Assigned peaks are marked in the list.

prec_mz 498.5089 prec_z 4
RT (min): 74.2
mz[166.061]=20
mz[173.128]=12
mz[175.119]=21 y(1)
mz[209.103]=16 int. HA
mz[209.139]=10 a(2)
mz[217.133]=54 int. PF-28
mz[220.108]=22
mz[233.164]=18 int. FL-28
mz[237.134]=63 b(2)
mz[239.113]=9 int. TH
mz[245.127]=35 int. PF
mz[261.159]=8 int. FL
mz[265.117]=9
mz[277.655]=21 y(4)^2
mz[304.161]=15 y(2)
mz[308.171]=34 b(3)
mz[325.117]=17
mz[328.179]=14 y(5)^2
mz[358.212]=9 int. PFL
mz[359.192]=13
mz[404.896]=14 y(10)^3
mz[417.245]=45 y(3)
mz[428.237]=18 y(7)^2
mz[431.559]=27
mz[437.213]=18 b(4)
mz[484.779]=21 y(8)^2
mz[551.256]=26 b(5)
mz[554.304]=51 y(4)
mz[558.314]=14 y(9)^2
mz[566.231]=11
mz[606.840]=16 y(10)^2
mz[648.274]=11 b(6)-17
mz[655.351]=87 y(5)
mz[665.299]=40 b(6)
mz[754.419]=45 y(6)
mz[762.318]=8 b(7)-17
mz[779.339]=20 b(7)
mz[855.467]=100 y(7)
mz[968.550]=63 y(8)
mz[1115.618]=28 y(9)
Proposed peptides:
- VHAENNNPFLTVTHLER [0.99]
Calculated monoisotopic mass: 1990.0021 Da | Precursor error: +2.2 ppm | Bond coverage: 15 of 16 | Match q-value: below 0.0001 | Observed mass: 1990.006 Da | Residues whose order the peaks leave open: V1-H2

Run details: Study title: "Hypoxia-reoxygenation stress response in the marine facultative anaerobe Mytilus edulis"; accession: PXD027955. The biological source of the sample is Mytilus edulis. The sample: material: digestive gland mitochondria; extract: phosphoprotein enrichment; treatment: normoxic control. The enzyme used for digestion was trypsin. The instrument was Q Exactive.